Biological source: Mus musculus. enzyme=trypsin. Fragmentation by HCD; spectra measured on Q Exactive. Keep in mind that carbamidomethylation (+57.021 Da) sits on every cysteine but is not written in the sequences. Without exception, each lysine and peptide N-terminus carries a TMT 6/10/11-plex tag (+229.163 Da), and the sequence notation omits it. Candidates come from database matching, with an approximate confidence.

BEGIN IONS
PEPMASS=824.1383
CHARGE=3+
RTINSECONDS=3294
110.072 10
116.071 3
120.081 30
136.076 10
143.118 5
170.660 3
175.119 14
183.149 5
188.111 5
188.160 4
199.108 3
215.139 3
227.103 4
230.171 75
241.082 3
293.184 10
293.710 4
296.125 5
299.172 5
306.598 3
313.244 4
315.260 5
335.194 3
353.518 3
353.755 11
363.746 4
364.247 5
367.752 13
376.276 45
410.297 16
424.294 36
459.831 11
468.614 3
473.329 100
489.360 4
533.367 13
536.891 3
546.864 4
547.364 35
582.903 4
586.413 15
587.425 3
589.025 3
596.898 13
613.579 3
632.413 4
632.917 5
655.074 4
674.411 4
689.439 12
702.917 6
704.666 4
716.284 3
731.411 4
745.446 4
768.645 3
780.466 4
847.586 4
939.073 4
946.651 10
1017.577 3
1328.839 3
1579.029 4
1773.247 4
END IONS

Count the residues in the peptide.
A total of 15 residues.

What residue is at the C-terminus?
The residue is lysine (K).

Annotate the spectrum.
376.276: y1, 473.329: y2, 587.425: b1, 367.752: b2 2+, 847.586: b3, 424.294: b3 2+, 946.651: b4, 547.364: b5 2+, 596.898: b6 2+, 632.413: b7 2+, 689.439: b8 2+, 120.081: imm F, 230.171: whole tag, 632.917: b7 2+ isotope

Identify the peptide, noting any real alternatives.
1. KFLVFVANFDENDPK | 99%

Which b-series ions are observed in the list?
b1, b2, b3, b4, b5, b6, b7 and b8.